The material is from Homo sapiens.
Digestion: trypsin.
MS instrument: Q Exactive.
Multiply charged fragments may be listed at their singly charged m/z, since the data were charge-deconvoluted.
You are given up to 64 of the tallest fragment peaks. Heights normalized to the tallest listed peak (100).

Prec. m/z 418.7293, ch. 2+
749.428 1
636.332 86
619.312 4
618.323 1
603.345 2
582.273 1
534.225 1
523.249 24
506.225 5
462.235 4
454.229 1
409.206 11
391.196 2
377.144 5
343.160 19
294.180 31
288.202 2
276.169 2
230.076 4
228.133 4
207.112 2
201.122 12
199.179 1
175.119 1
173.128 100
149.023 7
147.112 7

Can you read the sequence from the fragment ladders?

A neutral mass of 835.444 Da follows from the precursor at m/z 418.7293 with charge 2+.

Beginning at water plus a proton (19.018), read the y ions from the C-terminus:
y1 147.112: +128.094 = K
y2 294.180: +147.068 = F
y3 409.206: +115.026 = D
y4 523.249: +114.043 = N
y5 636.332: +113.083 = L/I
How far from the last y ion to MH+? 200.12 = a gap consistent with L/I + S, or T + V

The steps fix {200.12}LNDFK, where a mass stands for residues that they leave open. I and L are not distinguished.

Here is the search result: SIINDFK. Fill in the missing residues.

200.12 Da is SI, whose residues add up to 200.116.
Peptide mass: 835.444 Da (calculated).

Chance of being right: 0.99
Assigned peaks:
y1	147.112
a2	173.128
b2	201.122
int(IN)	228.133
int(ND)	230.076
y2-H2O	276.169
y2	294.180
int(IND)	343.160
int(NDF)	377.144
y3-H2O	391.196
y3	409.206
y4-NH3	506.225
y4	523.249
y5-H2O	618.323
y5	636.332